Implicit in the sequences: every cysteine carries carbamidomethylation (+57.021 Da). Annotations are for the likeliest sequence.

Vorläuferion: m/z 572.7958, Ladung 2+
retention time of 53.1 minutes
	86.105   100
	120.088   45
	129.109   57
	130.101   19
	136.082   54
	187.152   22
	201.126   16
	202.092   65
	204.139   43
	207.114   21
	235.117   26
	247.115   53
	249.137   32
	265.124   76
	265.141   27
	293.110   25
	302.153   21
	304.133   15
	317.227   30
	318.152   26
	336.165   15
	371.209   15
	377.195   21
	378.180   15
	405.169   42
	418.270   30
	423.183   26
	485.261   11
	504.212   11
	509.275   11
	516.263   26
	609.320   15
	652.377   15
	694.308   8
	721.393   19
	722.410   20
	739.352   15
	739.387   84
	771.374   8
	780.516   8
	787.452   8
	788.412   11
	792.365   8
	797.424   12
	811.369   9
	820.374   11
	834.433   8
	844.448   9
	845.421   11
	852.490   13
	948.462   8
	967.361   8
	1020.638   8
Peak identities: y7 = 739.387 | a2 = 265.124 | y2 = 204.139 | y3 = 317.227 | y4 = 418.270 | b2 = 293.110 | y7-H2O = 721.393 | y6 = 652.377 | y8 = 852.490
Proposed peptides:
1. EYISSFTLGK (0.50)
2. EYLSSFTLGK (0.50)
I/L variants: identical fragment masses.
Neutral mass: 1143.577 Da

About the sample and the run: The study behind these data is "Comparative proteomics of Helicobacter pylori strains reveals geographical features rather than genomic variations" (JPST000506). Conditions of this sample: organism: Helicobacter pylori. Proteolysis: trypsin.